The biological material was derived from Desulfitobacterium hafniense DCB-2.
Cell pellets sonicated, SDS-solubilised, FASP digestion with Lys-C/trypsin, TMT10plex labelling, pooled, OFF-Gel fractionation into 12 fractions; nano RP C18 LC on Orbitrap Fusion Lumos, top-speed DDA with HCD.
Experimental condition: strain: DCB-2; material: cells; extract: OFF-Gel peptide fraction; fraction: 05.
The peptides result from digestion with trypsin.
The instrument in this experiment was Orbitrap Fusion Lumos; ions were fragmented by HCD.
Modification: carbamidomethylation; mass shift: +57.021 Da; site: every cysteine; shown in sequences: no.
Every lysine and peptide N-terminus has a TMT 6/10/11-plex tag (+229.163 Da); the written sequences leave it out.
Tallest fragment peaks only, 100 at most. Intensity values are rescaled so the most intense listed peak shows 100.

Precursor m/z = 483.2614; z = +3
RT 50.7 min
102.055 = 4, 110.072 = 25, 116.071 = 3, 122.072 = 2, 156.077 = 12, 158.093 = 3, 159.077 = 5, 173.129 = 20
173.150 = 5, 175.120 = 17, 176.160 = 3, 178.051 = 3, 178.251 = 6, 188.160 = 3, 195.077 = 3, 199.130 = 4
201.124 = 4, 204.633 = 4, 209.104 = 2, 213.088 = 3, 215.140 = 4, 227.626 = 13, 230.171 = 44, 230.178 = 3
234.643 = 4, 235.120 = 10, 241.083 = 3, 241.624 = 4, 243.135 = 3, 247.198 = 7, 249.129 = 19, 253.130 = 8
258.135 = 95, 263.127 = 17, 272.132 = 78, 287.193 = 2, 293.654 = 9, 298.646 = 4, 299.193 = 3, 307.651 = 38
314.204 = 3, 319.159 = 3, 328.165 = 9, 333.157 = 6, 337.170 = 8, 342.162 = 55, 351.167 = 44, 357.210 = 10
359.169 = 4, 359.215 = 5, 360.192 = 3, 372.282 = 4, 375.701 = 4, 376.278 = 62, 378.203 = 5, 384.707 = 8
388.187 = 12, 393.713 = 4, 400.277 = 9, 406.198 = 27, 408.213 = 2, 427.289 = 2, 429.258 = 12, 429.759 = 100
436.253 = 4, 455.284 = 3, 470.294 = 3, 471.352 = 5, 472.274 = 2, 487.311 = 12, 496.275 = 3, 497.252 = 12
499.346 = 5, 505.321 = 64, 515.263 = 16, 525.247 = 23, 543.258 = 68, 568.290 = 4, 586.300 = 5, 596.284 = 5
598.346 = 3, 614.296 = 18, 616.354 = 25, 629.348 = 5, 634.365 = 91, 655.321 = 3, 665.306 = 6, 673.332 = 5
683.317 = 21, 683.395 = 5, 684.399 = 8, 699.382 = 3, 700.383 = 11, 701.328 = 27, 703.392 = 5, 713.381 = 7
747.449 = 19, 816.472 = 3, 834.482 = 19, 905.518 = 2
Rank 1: CH(ox)ASIEEK
Reliability: fairly high, 90%
Also possible: none
Mods: oxidation on H2 | Formula: C55[13C]8H104N14[15N]2O20S | Monoisotopic mass: 1446.7543 Da | Precursor mass error: +5.6 ppm | Share of listed intensity explained: 58% | Bond coverage: 6 of 7 | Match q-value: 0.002 | Source protein: Methionine aminopeptidase (map, B8FQ36) | Residues: 22-29 | Organism: Desulfitobacterium hafniense | Measured neutral mass: 1446.762 Da
Interpreted peaks:
ion	m/z
y1	376.278
y2	505.321
y3	634.365
y4	747.449
y5	834.482
y6	905.518
b2	543.258
b2 2+	272.132
b3	614.296
b3 2+	307.651
b4	701.328
b4 2+	351.167
y2-H2O	487.311
y3-H2O	616.354
y5-H2O	816.472
b2-H2O	525.247
b2-H2O 2+	263.127
b3-H2O	596.284
b3-H2O 2+	298.646
b4-H2O	683.317
b4-H2O 2+	342.162
a2	515.263
a3	586.300
a4	673.332
internal AS	159.077
internal SI-CO	173.129
internal SI	201.124
internal IE-CO	215.140
internal IE	243.135
imm. E	102.055
imm. H	110.072
tag ion	230.171